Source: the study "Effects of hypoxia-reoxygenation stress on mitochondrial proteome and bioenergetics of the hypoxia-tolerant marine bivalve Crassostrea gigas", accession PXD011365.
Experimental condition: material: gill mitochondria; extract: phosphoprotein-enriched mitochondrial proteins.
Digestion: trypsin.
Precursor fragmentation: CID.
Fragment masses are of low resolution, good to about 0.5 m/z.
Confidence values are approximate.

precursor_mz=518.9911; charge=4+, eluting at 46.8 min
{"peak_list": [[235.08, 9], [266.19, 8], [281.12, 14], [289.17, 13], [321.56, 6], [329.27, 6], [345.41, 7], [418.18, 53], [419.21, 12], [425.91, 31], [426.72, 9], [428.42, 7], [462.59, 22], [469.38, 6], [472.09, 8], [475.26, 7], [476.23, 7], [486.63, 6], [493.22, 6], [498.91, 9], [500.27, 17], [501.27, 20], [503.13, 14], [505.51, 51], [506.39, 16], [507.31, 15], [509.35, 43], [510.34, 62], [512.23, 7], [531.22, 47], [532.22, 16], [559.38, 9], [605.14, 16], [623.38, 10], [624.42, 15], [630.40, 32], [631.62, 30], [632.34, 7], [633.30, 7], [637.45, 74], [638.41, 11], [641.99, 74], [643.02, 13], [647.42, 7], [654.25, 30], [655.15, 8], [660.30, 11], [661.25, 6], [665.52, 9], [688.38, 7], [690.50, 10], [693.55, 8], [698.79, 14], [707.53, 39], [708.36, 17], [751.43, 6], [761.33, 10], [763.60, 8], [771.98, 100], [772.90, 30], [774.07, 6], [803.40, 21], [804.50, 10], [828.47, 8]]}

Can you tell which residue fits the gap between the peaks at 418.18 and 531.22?
Spacing 113.04 -> leucine or isoleucine (L/I), residue mass 113.08.

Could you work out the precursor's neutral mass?
Neutral mass: 2071.935 Da; formula: (m/z − 1.00728) × 4.

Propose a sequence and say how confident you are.
YPLHENERENMEIENR
Confidence: secure

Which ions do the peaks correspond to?
266.19 y4^2
289.17 y2
418.18 y3
419.21 y3 13C
472.09 b11^3
493.22 b4-18
531.22 y4
532.22 y4 13C
605.14 y14^3
637.45 y15^3
641.99 b10^2
660.30 y5 or y10^2
707.53 b11^2
771.98 b12^2
828.47 b13^2